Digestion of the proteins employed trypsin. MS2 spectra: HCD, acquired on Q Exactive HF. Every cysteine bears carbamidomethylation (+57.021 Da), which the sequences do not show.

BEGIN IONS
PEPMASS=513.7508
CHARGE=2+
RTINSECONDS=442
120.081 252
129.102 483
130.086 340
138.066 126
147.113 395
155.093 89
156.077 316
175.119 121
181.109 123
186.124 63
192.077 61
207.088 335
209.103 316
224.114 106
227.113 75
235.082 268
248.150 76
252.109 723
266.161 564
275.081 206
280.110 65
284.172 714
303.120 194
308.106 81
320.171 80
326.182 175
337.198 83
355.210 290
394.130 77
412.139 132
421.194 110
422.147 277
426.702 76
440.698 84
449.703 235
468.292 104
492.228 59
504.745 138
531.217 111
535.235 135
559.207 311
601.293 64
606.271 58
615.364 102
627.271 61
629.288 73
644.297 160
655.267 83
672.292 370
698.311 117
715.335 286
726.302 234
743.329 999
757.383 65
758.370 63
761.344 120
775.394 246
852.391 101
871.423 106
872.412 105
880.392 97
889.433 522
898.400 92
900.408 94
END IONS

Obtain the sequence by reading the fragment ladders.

Precursor at m/z 513.7508 and 2+, hence neutral mass 1025.487 Da.

From a start of water plus a proton (19.018), the y ions read from the C-terminal end:
y1 147.113: +128.095 = K
y2 284.172: +137.059 = H
y3 355.210: +71.038 = A
y4 468.292: +113.082 = L/I
y5 615.364: +147.072 = F
y6 775.394: +160.030 = C(+57.02)
y7 889.433: +114.039 = N
Gap between the last y ion and the whole peptide (MH+): 137.06 = H

Starting from a proton (1.007), the b series reads from the N-terminus:
b2 252.109: +251.102 = a gap that could be H + N
b3 412.139: +160.030 = C(+57.02)
b4 559.207: +147.068 = F
b5 672.292: +113.085 = L/I
b6 743.329: +71.037 = A
b7 880.392: +137.063 = H
Gap between the last b ion and the whole peptide (MH+, less water): 128.09 = K

HNCFLAHK matches; calculated mass 1025.487 Da. These steps cannot tell L from I.

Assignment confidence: very strong, 99%
Peak identities:
| m/z | ion |
|---|---|
| 120.081 | F immonium |
| 129.102 | y1-H2O |
| 130.086 | y1-NH3 |
| 147.113 | y1 |
| 181.109 | int AH-CO |
| 209.103 | int AH |
| 224.114 | a2 |
| 235.082 | b2-NH3 |
| 252.109 | b2 |
| 266.161 | y2-H2O |
| 275.081 | int NC |
| 280.110 | b4 2+ |
| 284.172 | y2 |
| 308.106 | int CF |
| 337.198 | y3-H2O |
| 355.210 | y3 |
| 394.130 | b3-H2O |
| 412.139 | b3 |
| 421.194 | int CFL |
| 422.147 | int NCF |
| 440.698 | b7 2+ |
| 468.292 | y4 |
| 492.228 | int CFLA |
| 504.745 | precursor-H2O 2+ |
| 531.217 | a4 |
| 535.235 | int NCFL |
| 559.207 | b4 |
| 615.364 | y5 |
| 644.297 | a5 |
| 655.267 | b5-NH3 |
| 672.292 | b5 |
| 715.335 | a6 |
| 726.302 | b6-NH3 |
| 743.329 | b6 |
| 758.370 | y6-NH3 |
| 775.394 | y6 |
| 852.391 | a7 |
| 872.412 | y7-NH3 |
| 880.392 | b7 |
| 889.433 | y7 |